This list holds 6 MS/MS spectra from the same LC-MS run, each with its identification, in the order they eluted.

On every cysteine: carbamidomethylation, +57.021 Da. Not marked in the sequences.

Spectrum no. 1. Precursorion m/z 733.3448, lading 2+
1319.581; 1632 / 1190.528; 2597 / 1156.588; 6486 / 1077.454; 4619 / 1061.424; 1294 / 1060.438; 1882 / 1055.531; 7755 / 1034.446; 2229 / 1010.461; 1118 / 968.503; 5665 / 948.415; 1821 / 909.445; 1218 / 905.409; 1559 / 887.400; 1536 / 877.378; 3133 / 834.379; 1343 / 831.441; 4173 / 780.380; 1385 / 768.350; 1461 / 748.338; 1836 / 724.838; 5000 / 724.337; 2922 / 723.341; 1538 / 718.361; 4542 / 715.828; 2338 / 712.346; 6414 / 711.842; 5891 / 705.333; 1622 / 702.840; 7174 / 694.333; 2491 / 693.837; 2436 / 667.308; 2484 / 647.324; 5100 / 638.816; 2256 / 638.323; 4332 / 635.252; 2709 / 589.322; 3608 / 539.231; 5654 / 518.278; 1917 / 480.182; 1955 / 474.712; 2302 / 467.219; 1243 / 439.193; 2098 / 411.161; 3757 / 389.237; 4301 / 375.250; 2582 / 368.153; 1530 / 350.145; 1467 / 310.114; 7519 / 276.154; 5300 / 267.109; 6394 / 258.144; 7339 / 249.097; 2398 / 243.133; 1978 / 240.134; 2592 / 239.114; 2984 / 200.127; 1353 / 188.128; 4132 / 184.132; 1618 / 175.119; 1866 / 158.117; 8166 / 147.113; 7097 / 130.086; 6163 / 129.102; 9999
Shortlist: {"(+43.01)-EHTSHLEAELEK": "99%"}
Molecular formula: C61H96N18O24 | Calculated mass: 1464.6845 Da | Precursor mass error: -6.4 ppm | Explained intensity: 63% | Species: Homo sapiens
Peaks accounted for:
1319.581; 1632 [b11+] / 1190.528; 2597 [b10+] / 1156.588; 6486 [y10+] / 1077.454; 4619 [b9+] / 1061.424; 1294 [unknown] / 1060.438; 1882 [unknown] / 1055.531; 7755 [y9+] / 1034.446; 2229 [unknown] / 1010.461; 1118 [unknown] / 968.503; 5665 [y8+] / 948.415; 1821 [b8+] / 909.445; 1218 [unknown] / 905.409; 1559 [unknown] / 887.400; 1536 [unknown] / 877.378; 3133 [b7+] / 834.379; 1343 [unknown] / 831.441; 4173 [y7+] / 780.380; 1385 [unknown] / 768.350; 1461 [unknown] / 748.338; 1836 [b6+] / 724.838; 5000 [parent-NH3++] / 724.337; 2922 [parent-H2O++] / 723.341; 1538 [unknown] / 718.361; 4542 [y6+] / 715.828; 2338 [unknown] / 712.346; 6414 [unknown] / 711.842; 5891 [unknown] / 705.333; 1622 [unknown] / 702.840; 7174 [unknown] / 694.333; 2491 [unknown] / 693.837; 2436 [unknown] / 667.308; 2484 [unknown] / 647.324; 5100 [y11++] / 638.816; 2256 [y11-NH3++] / 638.323; 4332 [y11-H2O++] / 635.252; 2709 [b5+] / 589.322; 3608 [y5+] / 539.231; 5654 [b9++] / 518.278; 1917 [y4+] / 480.182; 1955 [b4-H2O+] / 474.712; 2302 [b8++] / 467.219; 1243 [unknown] / 439.193; 2098 [b7++] / 411.161; 3757 [b3+] / 389.237; 4301 [y3+] / 375.250; 2582 [unknown] / 368.153; 1530 [unknown] / 350.145; 1467 [unknown] / 310.114; 7519 [b2+] / 276.154; 5300 [y2+] / 267.109; 6394 [unknown] / 258.144; 7339 [y2-H2O+] / 249.097; 2398 [unknown] / 243.133; 1978 [internal-LE] / 240.134; 2592 [unknown] / 239.114; 2984 [internal-HT] / 200.127; 1353 [unknown] / 188.128; 4132 [unknown] / 184.132; 1618 [unknown] / 175.119; 1866 [unknown] / 158.117; 8166 [unknown] / 147.113; 7097 [y1+] / 130.086; 6163 [y1-NH3+] / 129.102; 9999 [y1-H2O+]

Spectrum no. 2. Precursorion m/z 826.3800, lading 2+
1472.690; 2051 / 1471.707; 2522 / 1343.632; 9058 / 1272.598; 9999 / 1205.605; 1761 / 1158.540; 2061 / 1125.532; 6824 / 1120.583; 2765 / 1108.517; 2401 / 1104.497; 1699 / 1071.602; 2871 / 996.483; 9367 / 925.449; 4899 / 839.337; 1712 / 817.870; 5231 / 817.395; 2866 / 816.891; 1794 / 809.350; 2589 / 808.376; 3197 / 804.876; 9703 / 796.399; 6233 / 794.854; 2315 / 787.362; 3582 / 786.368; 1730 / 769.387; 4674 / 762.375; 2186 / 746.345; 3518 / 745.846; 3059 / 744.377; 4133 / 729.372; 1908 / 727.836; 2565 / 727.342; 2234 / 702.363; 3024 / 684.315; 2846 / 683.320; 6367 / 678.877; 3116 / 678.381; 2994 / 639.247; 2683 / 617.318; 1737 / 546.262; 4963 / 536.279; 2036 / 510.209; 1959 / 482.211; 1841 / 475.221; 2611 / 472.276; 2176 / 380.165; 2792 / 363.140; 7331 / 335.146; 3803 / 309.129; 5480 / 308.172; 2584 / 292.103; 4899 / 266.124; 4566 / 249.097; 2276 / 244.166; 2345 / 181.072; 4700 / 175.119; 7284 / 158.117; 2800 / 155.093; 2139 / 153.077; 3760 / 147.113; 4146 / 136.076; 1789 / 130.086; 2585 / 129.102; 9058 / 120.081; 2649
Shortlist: {"(+43.01)-HQAFEAELHANADR": "99%"}
Molecular formula: C69H102N24O24 | Calculated mass: 1650.7499 Da | Precursor mass error: -2.7 ppm | Explained intensity: 50% | Species: Homo sapiens
Peaks accounted for:
1472.690; 2051 [unknown] / 1471.707; 2522 [y13+] / 1343.632; 9058 [y12+] / 1272.598; 9999 [y11+] / 1205.605; 1761 [unknown] / 1158.540; 2061 [unknown] / 1125.532; 6824 [y10+] / 1120.583; 2765 [unknown] / 1108.517; 2401 [y10-NH3+] / 1104.497; 1699 [unknown] / 1071.602; 2871 [unknown] / 996.483; 9367 [y9+] / 925.449; 4899 [y8+] / 839.337; 1712 [b7-NH3+] / 817.870; 5231 [parent-NH3++] / 817.395; 2866 [unknown] / 816.891; 1794 [unknown] / 809.350; 2589 [unknown] / 808.376; 3197 [unknown] / 804.876; 9703 [unknown] / 796.399; 6233 [y7+] / 794.854; 2315 [unknown] / 787.362; 3582 [unknown] / 786.368; 1730 [unknown] / 769.387; 4674 [unknown] / 762.375; 2186 [unknown] / 746.345; 3518 [unknown] / 745.846; 3059 [unknown] / 744.377; 4133 [unknown] / 729.372; 1908 [unknown] / 727.836; 2565 [y13-NH3++] / 727.342; 2234 [y13-H2O++] / 702.363; 3024 [unknown] / 684.315; 2846 [unknown] / 683.320; 6367 [y6+] / 678.877; 3116 [unknown] / 678.381; 2994 [unknown] / 639.247; 2683 [b5-NH3+] / 617.318; 1737 [unknown] / 546.262; 4963 [y5+] / 536.279; 2036 [unknown] / 510.209; 1959 [b4-NH3+] / 482.211; 1841 [unknown] / 475.221; 2611 [y4+] / 472.276; 2176 [unknown] / 380.165; 2792 [b3+] / 363.140; 7331 [b3-NH3+] / 335.146; 3803 [unknown] / 309.129; 5480 [b2+] / 308.172; 2584 [unknown] / 292.103; 4899 [b2-NH3+] / 266.124; 4566 [unknown] / 249.097; 2276 [unknown] / 244.166; 2345 [unknown] / 181.072; 4700 [b1+] / 175.119; 7284 [y1+] / 158.117; 2800 [unknown] / 155.093; 2139 [unknown] / 153.077; 3760 [a1+] / 147.113; 4146 [unknown] / 136.076; 1789 [unknown] / 130.086; 2585 [unknown] / 129.102; 9058 [unknown] / 120.081; 2649 [immonium F]

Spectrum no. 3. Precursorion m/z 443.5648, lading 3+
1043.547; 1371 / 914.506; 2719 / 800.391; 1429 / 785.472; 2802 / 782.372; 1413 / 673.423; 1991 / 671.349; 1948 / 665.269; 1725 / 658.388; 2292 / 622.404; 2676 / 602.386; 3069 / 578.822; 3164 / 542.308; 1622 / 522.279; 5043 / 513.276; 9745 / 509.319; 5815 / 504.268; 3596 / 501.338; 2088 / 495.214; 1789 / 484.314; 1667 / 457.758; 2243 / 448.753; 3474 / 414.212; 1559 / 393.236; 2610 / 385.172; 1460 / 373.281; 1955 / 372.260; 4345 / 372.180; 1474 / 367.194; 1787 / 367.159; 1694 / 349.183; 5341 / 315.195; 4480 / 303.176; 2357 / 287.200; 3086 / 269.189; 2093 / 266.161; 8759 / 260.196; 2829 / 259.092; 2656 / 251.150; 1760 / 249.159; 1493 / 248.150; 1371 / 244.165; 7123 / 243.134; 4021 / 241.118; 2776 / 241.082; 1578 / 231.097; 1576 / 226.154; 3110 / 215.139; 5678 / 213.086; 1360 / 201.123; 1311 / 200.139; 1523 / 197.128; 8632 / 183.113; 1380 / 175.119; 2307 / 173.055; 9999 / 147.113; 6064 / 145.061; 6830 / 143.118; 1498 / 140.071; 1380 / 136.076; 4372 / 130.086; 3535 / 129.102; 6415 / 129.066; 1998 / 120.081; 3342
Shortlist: {"(+43.01)-EIEEYIHKPK": "99%"}
Molecular formula: C60H93N15O19 | Calculated mass: 1327.6772 Da | Precursor mass error: -3.5 ppm | Explained intensity: 60% | Species: Homo sapiens
Peaks accounted for:
1043.547; 1371 [y8+] / 914.506; 2719 [y7+] / 800.391; 1429 [unknown] / 785.472; 2802 [y6+] / 782.372; 1413 [unknown] / 673.423; 1991 [unknown] / 671.349; 1948 [unknown] / 665.269; 1725 [unknown] / 658.388; 2292 [unknown] / 622.404; 2676 [y5+] / 602.386; 3069 [unknown] / 578.822; 3164 [y9++] / 542.308; 1622 [internal-YIHK] / 522.279; 5043 [y8++] / 513.276; 9745 [y8-H2O++] / 509.319; 5815 [y4+] / 504.268; 3596 [unknown] / 501.338; 2088 [unknown] / 495.214; 1789 [unknown] / 484.314; 1667 [unknown] / 457.758; 2243 [y7++] / 448.753; 3474 [y7-H2O++] / 414.212; 1559 [internal-YIH] / 393.236; 2610 [y6++] / 385.172; 1460 [unknown] / 373.281; 1955 [unknown] / 372.260; 4345 [y3+] / 372.180; 1474 [unknown] / 367.194; 1787 [unknown] / 367.159; 1694 [unknown] / 349.183; 5341 [unknown] / 315.195; 4480 [unknown] / 303.176; 2357 [unknown] / 287.200; 3086 [unknown] / 269.189; 2093 [unknown] / 266.161; 8759 [internal-HK] / 260.196; 2829 [unknown] / 259.092; 2656 [internal-EE] / 251.150; 1760 [internal-IH] / 249.159; 1493 [unknown] / 248.150; 1371 [unknown] / 244.165; 7123 [y2+] / 243.134; 4021 [internal-IE] / 241.118; 2776 [unknown] / 241.082; 1578 [internal-EE-H2O] / 231.097; 1576 [internal-EE-CO] / 226.154; 3110 [y2-H2O+] / 215.139; 5678 [internal-IE-CO] / 213.086; 1360 [unknown] / 201.123; 1311 [unknown] / 200.139; 1523 [unknown] / 197.128; 8632 [unknown] / 183.113; 1380 [unknown] / 175.119; 2307 [unknown] / 173.055; 9999 [b1+] / 147.113; 6064 [y1+] / 145.061; 6830 [a1+] / 143.118; 1498 [unknown] / 140.071; 1380 [unknown] / 136.076; 4372 [immonium Y] / 130.086; 3535 [y1-NH3+] / 129.102; 6415 [y1-H2O+] / 129.066; 1998 [unknown] / 120.081; 3342 [unknown]

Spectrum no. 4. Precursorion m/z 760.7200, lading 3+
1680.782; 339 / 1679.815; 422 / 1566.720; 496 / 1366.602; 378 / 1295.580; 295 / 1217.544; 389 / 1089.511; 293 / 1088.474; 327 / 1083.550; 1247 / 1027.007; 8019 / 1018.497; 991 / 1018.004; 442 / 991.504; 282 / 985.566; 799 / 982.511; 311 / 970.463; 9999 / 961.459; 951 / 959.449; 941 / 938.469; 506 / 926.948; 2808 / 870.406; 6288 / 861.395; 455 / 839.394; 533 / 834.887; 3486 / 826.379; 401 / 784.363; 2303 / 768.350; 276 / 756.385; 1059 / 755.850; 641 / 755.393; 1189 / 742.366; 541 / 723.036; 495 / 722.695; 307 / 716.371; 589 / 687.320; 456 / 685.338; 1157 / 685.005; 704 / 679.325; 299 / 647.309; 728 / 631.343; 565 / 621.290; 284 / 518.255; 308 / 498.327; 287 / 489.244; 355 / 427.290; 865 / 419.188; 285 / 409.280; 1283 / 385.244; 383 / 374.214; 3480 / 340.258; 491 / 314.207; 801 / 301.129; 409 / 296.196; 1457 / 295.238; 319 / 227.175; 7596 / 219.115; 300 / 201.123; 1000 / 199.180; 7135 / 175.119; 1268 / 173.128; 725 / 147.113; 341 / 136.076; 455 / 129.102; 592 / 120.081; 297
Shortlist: {"ILISLATGHREEGGENLDQAR selected as M+1": "90%"}
Molecular formula: C95H159N31O34 | Calculated mass: 2278.1666 Da | Explained intensity: 85% | Species: Homo sapiens
Peaks accounted for:
1680.782; 339 [unknown] / 1679.815; 422 [unknown] / 1566.720; 496 [unknown] / 1366.602; 378 [unknown] / 1295.580; 295 [unknown] / 1217.544; 389 [y11+] / 1089.511; 293 [unknown] / 1088.474; 327 [unknown] / 1083.550; 1247 [y20++] / 1027.007; 8019 [y19++] / 1018.497; 991 [y19-NH3++] / 1018.004; 442 [y19-H2O++] / 991.504; 282 [unknown] / 985.566; 799 [unknown] / 982.511; 311 [unknown] / 970.463; 9999 [y18++] / 961.459; 951 [y18-H2O++] / 959.449; 941 [y9+] / 938.469; 506 [unknown] / 926.948; 2808 [y17++] / 870.406; 6288 [y16++] / 861.395; 455 [y16-H2O++] / 839.394; 533 [unknown] / 834.887; 3486 [y15++] / 826.379; 401 [y15-NH3++] / 784.363; 2303 [y14++] / 768.350; 276 [unknown] / 756.385; 1059 [unknown] / 755.850; 641 [y13++] / 755.393; 1189 [unknown] / 742.366; 541 [unknown] / 723.036; 495 [y20+++ M+1] / 722.695; 307 [y20+++] / 716.371; 589 [y6+] / 687.320; 456 [y12++] / 685.338; 1157 [y19+++ M+1] / 685.005; 704 [y19+++] / 679.325; 299 [unknown] / 647.309; 728 [y18+++] / 631.343; 565 [unknown] / 621.290; 284 [unknown] / 518.255; 308 [unknown] / 498.327; 287 [unknown] / 489.244; 355 [y4+] / 427.290; 865 [b4+] / 419.188; 285 [unknown] / 409.280; 1283 [b4-H2O+] / 385.244; 383 [internal-ISLA] / 374.214; 3480 [y3+] / 340.258; 491 [b3+] / 314.207; 801 [internal-LIS] / 301.129; 409 [unknown] / 296.196; 1457 [internal-LIS-H2O] / 295.238; 319 [unknown] / 227.175; 7596 [b2+] / 219.115; 300 [unknown] / 201.123; 1000 [internal-IS] / 199.180; 7135 [a2+] / 175.119; 1268 [y1+] / 173.128; 725 [internal-IS-CO] / 147.113; 341 [unknown] / 136.076; 455 [unknown] / 129.102; 592 [unknown] / 120.081; 297 [unknown]

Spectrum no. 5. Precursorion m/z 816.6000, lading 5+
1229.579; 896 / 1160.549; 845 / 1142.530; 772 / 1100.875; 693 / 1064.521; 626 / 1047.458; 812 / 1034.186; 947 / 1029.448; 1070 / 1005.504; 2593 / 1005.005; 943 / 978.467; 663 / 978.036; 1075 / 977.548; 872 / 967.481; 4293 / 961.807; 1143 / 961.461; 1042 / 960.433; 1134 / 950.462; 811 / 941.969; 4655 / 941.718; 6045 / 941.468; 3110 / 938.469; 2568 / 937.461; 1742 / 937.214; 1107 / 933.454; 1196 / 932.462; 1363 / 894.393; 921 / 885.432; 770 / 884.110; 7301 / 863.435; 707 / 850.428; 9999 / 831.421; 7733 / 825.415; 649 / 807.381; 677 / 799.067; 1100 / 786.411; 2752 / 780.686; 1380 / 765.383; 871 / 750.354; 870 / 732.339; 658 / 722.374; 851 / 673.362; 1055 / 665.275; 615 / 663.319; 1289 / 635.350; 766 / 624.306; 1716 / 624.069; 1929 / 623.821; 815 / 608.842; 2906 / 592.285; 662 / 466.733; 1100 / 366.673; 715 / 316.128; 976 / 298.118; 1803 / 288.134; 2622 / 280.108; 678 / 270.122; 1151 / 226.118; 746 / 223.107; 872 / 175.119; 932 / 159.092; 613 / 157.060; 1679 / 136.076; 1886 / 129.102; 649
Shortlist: {"EWPQTHQASISYTGPTERPPNEPEETPVQRPSLYR selected as M+1": "90%"}
Molecular formula: C179H269N51O59 | Calculated mass: 4076.9617 Da | Explained intensity: 56% | Species: Homo sapiens
Peaks accounted for:
1229.579; 896 [unknown] / 1160.549; 845 [b10-H2O+] / 1142.530; 772 [unknown] / 1100.875; 693 [unknown] / 1064.521; 626 [unknown] / 1047.458; 812 [b9-H2O+] / 1034.186; 947 [y27+++] / 1029.448; 1070 [unknown] / 1005.504; 2593 [y17++ M+1] / 1005.005; 943 [y17++] / 978.467; 663 [unknown] / 978.036; 1075 [unknown] / 977.548; 872 [unknown] / 967.481; 4293 [y25+++] / 961.807; 1143 [unknown] / 961.461; 1042 [unknown] / 960.433; 1134 [b8-H2O+] / 950.462; 811 [unknown] / 941.969; 4655 [unknown] / 941.718; 6045 [unknown] / 941.468; 3110 [unknown] / 938.469; 2568 [y24+++] / 937.461; 1742 [unknown] / 937.214; 1107 [unknown] / 933.454; 1196 [unknown] / 932.462; 1363 [unknown] / 894.393; 921 [unknown] / 885.432; 770 [unknown] / 884.110; 7301 [y23+++] / 863.435; 707 [unknown] / 850.428; 9999 [y22+++] / 831.421; 7733 [y21+++] / 825.415; 649 [unknown] / 807.381; 677 [unknown] / 799.067; 1100 [y20+++] / 786.411; 2752 [y13++] / 780.686; 1380 [unknown] / 765.383; 871 [y19+++] / 750.354; 870 [unknown] / 732.339; 658 [unknown] / 722.374; 851 [y18+++] / 673.362; 1055 [y11++] / 665.275; 615 [unknown] / 663.319; 1289 [internal-PQTHQA] / 635.350; 766 [y5+] / 624.306; 1716 [unknown] / 624.069; 1929 [unknown] / 623.821; 815 [unknown] / 608.842; 2906 [y10++] / 592.285; 662 [internal-PQTHQ] / 466.733; 1100 [unknown] / 366.673; 715 [unknown] / 316.128; 976 [b2+] / 298.118; 1803 [b2-H2O+] / 288.134; 2622 [a2+] / 280.108; 678 [unknown] / 270.122; 1151 [unknown] / 226.118; 746 [internal-PQ] / 223.107; 872 [unknown] / 175.119; 932 [y1+] / 159.092; 613 [immonium W] / 157.060; 1679 [unknown] / 136.076; 1886 [immonium Y] / 129.102; 649 [unknown]

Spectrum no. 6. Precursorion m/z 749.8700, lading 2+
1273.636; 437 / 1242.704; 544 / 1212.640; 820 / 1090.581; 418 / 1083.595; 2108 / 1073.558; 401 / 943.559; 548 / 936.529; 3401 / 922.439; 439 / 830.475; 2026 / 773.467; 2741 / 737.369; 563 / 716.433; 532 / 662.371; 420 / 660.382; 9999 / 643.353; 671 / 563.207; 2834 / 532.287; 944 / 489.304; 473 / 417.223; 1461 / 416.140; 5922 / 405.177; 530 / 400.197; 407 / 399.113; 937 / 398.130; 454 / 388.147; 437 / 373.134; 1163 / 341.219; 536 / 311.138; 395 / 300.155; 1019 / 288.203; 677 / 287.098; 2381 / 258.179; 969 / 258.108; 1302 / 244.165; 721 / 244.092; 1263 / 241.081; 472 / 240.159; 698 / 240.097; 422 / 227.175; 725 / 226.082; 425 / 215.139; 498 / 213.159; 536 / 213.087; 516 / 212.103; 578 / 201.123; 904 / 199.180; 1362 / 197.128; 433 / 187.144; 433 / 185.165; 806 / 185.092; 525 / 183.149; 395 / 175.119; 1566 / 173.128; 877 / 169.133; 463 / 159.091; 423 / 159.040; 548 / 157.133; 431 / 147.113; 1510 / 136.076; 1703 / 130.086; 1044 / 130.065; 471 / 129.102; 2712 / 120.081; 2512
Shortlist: {"(+43.01)-DQEFYIPYRPK": "99%"}
Molecular formula: C70H99N17O20 | Calculated mass: 1497.7252 Da | Precursor mass error: +0.1 ppm | Explained intensity: 64% | Species: Homo sapiens
Peaks accounted for:
1273.636; 437 [unknown] / 1242.704; 544 [unknown] / 1212.640; 820 [y9+] / 1090.581; 418 [unknown] / 1083.595; 2108 [y8+] / 1073.558; 401 [unknown] / 943.559; 548 [unknown] / 936.529; 3401 [y7+] / 922.439; 439 [unknown] / 830.475; 2026 [unknown] / 773.467; 2741 [y6+] / 737.369; 563 [unknown] / 716.433; 532 [unknown] / 662.371; 420 [unknown] / 660.382; 9999 [y5+] / 643.353; 671 [y5-NH3+] / 563.207; 2834 [b4+] / 532.287; 944 [unknown] / 489.304; 473 [unknown] / 417.223; 1461 [internal-PYR] / 416.140; 5922 [b3+] / 405.177; 530 [internal-QEF] / 400.197; 407 [unknown] / 399.113; 937 [b3-NH3+] / 398.130; 454 [b3-H2O+] / 388.147; 437 [a3+] / 373.134; 1163 [unknown] / 341.219; 536 [unknown] / 311.138; 395 [internal-FY] / 300.155; 1019 [unknown] / 288.203; 677 [unknown] / 287.098; 2381 [b2+] / 258.179; 969 [unknown] / 258.108; 1302 [internal-QE] / 244.165; 721 [y2+] / 244.092; 1263 [unknown] / 241.081; 472 [unknown] / 240.159; 698 [unknown] / 240.097; 422 [internal-QE-H2O] / 227.175; 725 [unknown] / 226.082; 425 [unknown] / 215.139; 498 [unknown] / 213.159; 536 [unknown] / 213.087; 516 [unknown] / 212.103; 578 [unknown] / 201.123; 904 [unknown] / 199.180; 1362 [unknown] / 197.128; 433 [unknown] / 187.144; 433 [unknown] / 185.165; 806 [unknown] / 185.092; 525 [unknown] / 183.149; 395 [unknown] / 175.119; 1566 [unknown] / 173.128; 877 [unknown] / 169.133; 463 [unknown] / 159.091; 423 [unknown] / 159.040; 548 [b1+] / 157.133; 431 [unknown] / 147.113; 1510 [y1+] / 136.076; 1703 [immonium Y] / 130.086; 1044 [y1-NH3+] / 130.065; 471 [unknown] / 129.102; 2712 [y1-H2O+] / 120.081; 2512 [immonium F]

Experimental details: Organism: Homo sapiens. Sample details: run type: fraction series; strain: HEK293; material: cells; dose: 250 µg peptide; fraction: 03. enzyme=trypsin. Peptide fragmentation: HCD.